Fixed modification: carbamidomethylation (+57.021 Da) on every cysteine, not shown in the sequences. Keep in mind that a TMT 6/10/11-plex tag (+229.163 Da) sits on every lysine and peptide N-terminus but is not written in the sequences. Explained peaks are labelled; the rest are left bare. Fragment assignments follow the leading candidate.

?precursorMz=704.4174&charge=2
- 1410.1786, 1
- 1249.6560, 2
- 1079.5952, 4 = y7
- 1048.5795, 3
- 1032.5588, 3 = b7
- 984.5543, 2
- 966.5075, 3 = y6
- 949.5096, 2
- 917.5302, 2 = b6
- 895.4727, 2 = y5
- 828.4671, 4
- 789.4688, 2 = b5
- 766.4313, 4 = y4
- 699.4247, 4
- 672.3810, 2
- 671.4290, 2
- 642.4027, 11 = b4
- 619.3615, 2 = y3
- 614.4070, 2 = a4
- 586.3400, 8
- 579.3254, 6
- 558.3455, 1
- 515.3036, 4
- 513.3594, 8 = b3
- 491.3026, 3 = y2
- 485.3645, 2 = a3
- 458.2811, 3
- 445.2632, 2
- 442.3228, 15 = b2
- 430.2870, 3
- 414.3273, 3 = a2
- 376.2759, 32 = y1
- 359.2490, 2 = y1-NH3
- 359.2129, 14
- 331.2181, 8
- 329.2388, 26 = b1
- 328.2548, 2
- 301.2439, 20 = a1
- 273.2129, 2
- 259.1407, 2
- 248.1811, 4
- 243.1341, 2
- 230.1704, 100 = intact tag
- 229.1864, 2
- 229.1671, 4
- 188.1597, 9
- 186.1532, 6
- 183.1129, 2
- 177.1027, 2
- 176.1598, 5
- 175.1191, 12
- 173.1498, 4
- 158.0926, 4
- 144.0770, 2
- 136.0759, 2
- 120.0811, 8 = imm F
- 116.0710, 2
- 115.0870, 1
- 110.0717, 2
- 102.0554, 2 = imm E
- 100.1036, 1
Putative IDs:
- VLAEFQDK (confidence 0.99)
PTMs: only the fixed ones
Calculated mass: 1406.8175 Da
Explained intensity: 64%
Bonds covered: 7 of 7
Precursor neutral mass: 1406.820 Da
Stretches of unproven order: none

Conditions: Proteolytic enzyme: trypsin. How were the spectra acquired? On Q Exactive HF, using HCD.